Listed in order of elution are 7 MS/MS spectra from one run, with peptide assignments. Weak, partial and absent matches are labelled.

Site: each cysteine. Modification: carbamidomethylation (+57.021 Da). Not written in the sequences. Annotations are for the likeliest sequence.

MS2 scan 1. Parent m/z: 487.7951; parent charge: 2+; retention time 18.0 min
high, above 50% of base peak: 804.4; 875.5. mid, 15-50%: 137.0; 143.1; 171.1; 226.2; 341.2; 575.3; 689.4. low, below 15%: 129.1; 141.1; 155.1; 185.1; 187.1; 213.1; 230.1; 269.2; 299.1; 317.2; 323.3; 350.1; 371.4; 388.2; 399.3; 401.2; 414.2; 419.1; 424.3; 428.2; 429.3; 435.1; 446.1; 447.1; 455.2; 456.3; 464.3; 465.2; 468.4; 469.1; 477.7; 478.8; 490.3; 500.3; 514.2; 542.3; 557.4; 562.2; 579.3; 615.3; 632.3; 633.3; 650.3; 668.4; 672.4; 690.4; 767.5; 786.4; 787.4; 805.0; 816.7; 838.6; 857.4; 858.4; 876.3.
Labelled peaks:
m/z 137.0: y1-H2O
m/z 155.1: y1
m/z 226.2: y2
m/z 299.1: y5++
m/z 468.4: y4
m/z 478.8: prec-H2O++
m/z 490.3: b5-NH3
m/z 579.3: y5-H2O
m/z 650.3: y6-H2O
m/z 668.4: y6
m/z 767.5: y7
m/z 838.6: y8
Candidate peptides:
  K[Label:13C(6)15N(2)]AVAEELAK[Label:13C(6)15N(2)] | strong, 85%

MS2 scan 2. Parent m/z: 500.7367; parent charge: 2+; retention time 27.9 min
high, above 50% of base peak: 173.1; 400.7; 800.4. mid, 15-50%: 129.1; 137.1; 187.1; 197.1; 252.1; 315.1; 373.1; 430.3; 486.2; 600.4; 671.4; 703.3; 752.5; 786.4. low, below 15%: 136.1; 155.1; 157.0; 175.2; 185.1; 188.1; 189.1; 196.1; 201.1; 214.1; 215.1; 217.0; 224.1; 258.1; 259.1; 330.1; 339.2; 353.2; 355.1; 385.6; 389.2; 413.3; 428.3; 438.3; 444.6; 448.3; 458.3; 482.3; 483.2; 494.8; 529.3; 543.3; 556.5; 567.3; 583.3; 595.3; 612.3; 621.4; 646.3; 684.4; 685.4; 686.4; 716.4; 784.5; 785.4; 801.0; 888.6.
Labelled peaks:
m/z 137.1: y1-H2O
m/z 155.1: y1
m/z 173.1: a2
m/z 201.1: b2
m/z 315.1: y2
m/z 400.7: y6++
m/z 428.3: y3
m/z 430.3: a4
m/z 458.3: b4
m/z 543.3: y4
m/z 703.3: y5
m/z 800.4: y6
Candidate peptides:
  SLPCDICK[Label:13C(6)15N(2)] | very strong, 99%

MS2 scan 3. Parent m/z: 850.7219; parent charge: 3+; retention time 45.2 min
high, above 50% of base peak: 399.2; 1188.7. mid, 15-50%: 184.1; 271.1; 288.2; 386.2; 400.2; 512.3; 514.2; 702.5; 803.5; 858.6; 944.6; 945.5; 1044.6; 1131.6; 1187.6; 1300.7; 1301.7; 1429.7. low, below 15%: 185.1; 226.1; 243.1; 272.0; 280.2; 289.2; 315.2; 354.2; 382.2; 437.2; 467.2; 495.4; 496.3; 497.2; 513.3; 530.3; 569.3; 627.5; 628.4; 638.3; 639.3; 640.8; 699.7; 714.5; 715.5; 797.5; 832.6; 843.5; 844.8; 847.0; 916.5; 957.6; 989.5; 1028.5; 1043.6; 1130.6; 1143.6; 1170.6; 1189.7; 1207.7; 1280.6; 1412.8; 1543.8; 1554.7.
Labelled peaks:
m/z 280.2: a2
m/z 437.2: b3
m/z 512.3: y4-H2O
m/z 530.3: y4
m/z 640.8: y11++
m/z 832.6: y15++
m/z 844.8: prec-H2O+++
m/z 847.0: b15++
m/z 858.6: y7
m/z 957.6: y8
m/z 989.5: y18++
m/z 1028.5: y9
m/z 1143.6: y10
m/z 1280.6: y11
Candidate peptides:
  CFEK[Label:13C(6)15N(2)]NEAIQAAHDAVAQEGQCR[Label:13C(6)15N(4)] | strong, 90%

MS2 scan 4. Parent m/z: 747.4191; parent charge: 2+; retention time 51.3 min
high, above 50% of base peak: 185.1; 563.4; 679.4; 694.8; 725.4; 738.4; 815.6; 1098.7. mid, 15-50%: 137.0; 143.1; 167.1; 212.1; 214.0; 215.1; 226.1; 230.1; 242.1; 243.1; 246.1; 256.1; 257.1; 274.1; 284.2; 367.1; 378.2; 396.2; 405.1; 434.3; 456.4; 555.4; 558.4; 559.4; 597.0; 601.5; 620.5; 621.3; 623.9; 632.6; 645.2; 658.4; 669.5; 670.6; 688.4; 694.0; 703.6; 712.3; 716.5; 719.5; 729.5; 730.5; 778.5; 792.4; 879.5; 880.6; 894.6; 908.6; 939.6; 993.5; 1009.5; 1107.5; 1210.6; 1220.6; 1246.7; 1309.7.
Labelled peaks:
m/z 167.1: y1-H2O
m/z 185.1: y1
m/z 212.1: b2-H2O
m/z 230.1: b2
m/z 284.2: y2
m/z 378.2: b3-H2O
m/z 396.2: b3
m/z 456.4: y4
m/z 555.4: b10++
m/z 623.9: y11-H2O++
m/z 679.4: b6
m/z 716.5: y6
m/z 738.4: prec-H2O++
m/z 778.5: b7
m/z 815.6: y7
m/z 1098.7: y10
m/z 1210.6: b11
m/z 1246.7: y11-H2O
m/z 1309.7: b12
Candidate peptides:
  TQR[Label:13C(6)15N(4)]PADVIFATVR[Label:13C(6)15N(4)] | very strong, 99%

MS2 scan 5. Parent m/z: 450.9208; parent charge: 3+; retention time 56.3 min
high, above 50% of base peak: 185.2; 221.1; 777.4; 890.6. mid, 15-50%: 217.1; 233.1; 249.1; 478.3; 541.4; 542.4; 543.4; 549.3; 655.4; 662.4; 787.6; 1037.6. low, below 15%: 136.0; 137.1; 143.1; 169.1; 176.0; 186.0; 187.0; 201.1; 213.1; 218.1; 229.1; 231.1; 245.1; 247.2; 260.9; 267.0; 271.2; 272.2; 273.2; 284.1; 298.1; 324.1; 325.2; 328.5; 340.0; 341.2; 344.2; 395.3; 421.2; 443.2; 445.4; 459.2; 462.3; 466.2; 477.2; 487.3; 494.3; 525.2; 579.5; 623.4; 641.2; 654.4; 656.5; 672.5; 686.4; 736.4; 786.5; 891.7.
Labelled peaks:
m/z 137.1: y1-H2O
m/z 185.2: a2
m/z 213.1: b2
m/z 284.1: y2
m/z 421.2: y3
m/z 443.2: b4-H2O
m/z 466.2: b9++
m/z 478.3: y4
m/z 549.3: y5
m/z 662.4: y6
m/z 777.4: y7
m/z 890.6: y8
m/z 891.7: y8 13C
m/z 1037.6: y9
Candidate peptides:
  VITFIDLAGHEK[Label:13C(6)15N(2)] | very strong, 99%

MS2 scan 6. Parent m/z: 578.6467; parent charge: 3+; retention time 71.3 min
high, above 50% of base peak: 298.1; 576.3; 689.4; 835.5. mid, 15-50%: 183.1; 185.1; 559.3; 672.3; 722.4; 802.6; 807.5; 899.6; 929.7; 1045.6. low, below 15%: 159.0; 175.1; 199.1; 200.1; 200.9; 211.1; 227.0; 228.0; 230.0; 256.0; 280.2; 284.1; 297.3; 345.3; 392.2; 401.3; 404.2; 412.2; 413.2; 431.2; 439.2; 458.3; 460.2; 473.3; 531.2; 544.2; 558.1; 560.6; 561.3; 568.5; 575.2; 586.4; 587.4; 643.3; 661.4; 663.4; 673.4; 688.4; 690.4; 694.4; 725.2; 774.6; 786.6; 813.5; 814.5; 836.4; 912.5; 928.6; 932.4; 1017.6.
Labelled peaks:
m/z 159.0: imm W
m/z 183.1: a2
m/z 185.1: y1
m/z 211.1: b2
m/z 280.2: y2-H2O
m/z 298.1: y2
m/z 345.3: y5++
m/z 413.2: y3
m/z 544.2: b4
m/z 559.3: y4-NH3
m/z 576.3: y4
m/z 661.4: b10++
m/z 672.3: b5
m/z 673.4: b5 13C
m/z 689.4: y5
m/z 690.4: y5 13C
m/z 835.5: b6
m/z 836.4: b6 13C
m/z 899.6: y7
m/z 932.4: b7
m/z 1045.6: b8
Candidate peptides:
  IPWFQYPIIYDIR[Label:13C(6)15N(4)] | very strong, 99%

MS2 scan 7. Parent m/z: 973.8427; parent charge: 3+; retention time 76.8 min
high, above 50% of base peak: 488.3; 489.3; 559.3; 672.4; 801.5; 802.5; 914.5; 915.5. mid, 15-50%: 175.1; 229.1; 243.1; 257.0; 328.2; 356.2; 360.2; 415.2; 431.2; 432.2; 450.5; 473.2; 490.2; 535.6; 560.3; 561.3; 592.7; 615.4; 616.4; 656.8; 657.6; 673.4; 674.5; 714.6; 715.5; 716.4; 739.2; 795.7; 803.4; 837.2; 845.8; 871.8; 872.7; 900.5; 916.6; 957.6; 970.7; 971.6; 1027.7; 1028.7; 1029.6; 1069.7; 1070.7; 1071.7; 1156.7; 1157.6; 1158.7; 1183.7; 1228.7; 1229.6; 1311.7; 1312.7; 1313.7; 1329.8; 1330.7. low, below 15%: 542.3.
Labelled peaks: none
Candidate peptides: no reliable match

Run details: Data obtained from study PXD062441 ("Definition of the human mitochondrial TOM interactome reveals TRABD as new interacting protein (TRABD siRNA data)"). The material is from Homo sapiens. The study maps the human mitochondrial TOM complex interactome and identifies TRABD as a new interactor. In this dataset, HEK293 cells were treated with TRABD siRNA or non-targeting siRNA, SILAC labelled, and lysates were mixed to measure the effect of TRABD knockdown on the cellular proteome, in four biological replicates with a label switch. The protease here was trypsin. Fragment spectra were generated by HCD and measured on Orbitrap Ascend. Fragments were measured at unit resolution, so match them within 0.5 m/z.